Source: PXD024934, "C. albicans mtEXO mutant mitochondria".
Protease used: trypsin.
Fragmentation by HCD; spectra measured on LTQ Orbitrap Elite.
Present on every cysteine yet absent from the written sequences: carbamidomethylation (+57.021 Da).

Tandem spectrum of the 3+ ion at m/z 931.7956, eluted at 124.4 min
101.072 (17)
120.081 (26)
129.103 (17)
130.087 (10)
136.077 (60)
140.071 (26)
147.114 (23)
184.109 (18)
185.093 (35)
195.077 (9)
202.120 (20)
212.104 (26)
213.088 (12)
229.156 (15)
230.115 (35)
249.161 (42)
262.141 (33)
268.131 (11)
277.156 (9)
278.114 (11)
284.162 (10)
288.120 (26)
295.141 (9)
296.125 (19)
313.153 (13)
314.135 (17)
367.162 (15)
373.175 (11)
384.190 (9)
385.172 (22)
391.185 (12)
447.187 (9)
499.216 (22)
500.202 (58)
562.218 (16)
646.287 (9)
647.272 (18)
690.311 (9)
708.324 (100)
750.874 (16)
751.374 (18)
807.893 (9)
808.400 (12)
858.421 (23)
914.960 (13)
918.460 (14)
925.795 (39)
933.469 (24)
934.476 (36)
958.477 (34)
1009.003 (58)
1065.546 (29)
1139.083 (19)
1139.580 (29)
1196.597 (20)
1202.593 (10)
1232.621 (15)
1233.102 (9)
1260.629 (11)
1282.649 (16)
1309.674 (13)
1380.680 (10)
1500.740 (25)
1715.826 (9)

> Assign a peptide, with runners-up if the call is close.
QTTADFLTSLTNPAEREPLPGYEDK
Conf.: firm
Competing matches: none found

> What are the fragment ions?
708.32 -> y6; 136.08 -> immonium Y; 500.20 -> b5-NH3; 1009.00 -> y18++; 925.80 -> parent-H2O+++; 230.12 -> b2; 958.48 -> y17++; 262.14 -> y2; 1065.55 -> y19++; 1139.58 -> y20++ 13C; 120.08 -> immonium F; 288.12 -> internal TAD; 212.10 -> b2-H2O; 1500.74 -> y13; 858.42 -> y15++; 147.11 -> y1; 385.17 -> b4-NH3; 499.22 -> b5-H2O; 1196.60 -> y21++; 202.12 -> a2; 1139.08 -> y20++; 751.37 -> y13++ 13C; 647.27 -> b6-NH3; 129.10 -> y1-H2O; 314.14 -> b3-NH3; 101.07 -> a1; 750.87 -> y13++; 562.22 -> internal PGYED; 918.46 -> y8; 313.15 -> b3-H2O; 914.96 -> y16++; 213.09 -> b2-NH3; 391.19 -> y3; 808.40 -> y14++ 13C; 373.18 -> y3-H2O; 130.09 -> y1-NH3; 690.31 -> y6-H2O; 384.19 -> b4-H2O; 447.19 -> internal PGYE; 646.29 -> b6-H2O; 1715.83 -> y15; 807.89 -> y14++

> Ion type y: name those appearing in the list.
y1, y2, y3, y6, y8, y13, y14, y15, y16, y17, y18, y19, y20 and y21.